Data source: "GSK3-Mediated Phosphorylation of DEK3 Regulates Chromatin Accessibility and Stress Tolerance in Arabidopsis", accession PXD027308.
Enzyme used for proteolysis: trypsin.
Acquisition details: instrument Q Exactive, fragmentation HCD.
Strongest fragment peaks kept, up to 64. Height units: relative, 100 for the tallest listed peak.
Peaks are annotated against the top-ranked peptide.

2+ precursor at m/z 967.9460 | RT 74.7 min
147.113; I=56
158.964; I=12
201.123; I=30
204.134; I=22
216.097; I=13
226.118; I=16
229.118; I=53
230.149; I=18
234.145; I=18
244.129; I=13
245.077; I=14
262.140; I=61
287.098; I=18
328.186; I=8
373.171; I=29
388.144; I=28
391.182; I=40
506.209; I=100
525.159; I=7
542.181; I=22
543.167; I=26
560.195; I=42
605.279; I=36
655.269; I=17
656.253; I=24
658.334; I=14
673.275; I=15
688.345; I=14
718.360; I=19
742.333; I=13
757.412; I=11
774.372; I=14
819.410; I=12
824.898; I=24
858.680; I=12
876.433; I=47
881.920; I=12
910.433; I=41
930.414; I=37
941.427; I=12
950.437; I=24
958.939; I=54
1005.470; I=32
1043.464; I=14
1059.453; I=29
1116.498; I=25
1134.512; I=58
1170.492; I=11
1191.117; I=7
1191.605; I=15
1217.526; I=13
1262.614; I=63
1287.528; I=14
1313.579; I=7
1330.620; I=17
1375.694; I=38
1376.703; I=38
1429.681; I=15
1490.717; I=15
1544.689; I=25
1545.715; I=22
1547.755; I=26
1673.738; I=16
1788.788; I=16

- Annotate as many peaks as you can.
  - y1, 147.113
- y2, 262.140
- y3, 391.182
- y4, 506.209
- y5, 605.279
- y6, 718.360
- y7, 819.410
- y8, 876.433
- y9, 1005.470
- y10, 1134.512
- y11, 1262.614
- y12, 1375.694
- y12++, 688.345
- y13, 1490.717
- y14, 1547.755
- y14++, 774.372
- y15++, 824.898
- y16++, 881.920
- y17++, 910.433
- b3, 287.098
- b4, 388.144
- b6, 560.195
- b7, 673.275
- b9, 930.414
- b10, 1059.453
- b12, 1217.526
- b13, 1330.620
- b14, 1429.681
- b15, 1544.689
- b16, 1673.738
- b17, 1788.788
- y2-H2O, 244.129
- y3-H2O, 373.171
- b6-H2O, 542.181
- b6-NH3, 543.167
- b7-H2O, 655.269
- b7-NH3, 656.253
- b13-NH3, 1313.579
- parent-H2O++, 958.939
- int. DI-CO, 201.123
- int. NT, 216.097
- int. DI, 229.118
- int. DE, 245.077
- int. LVD, 328.186
- y12 13C, 1376.703

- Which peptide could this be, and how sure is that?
  DGNTGDIKEEGTLVDEDK
P(correct): 0.99
Runners-up: none

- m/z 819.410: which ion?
  Ion: y7. m/z: 819.410. Corresponds to the last 7 residues (TLVDEDK), charge 1+.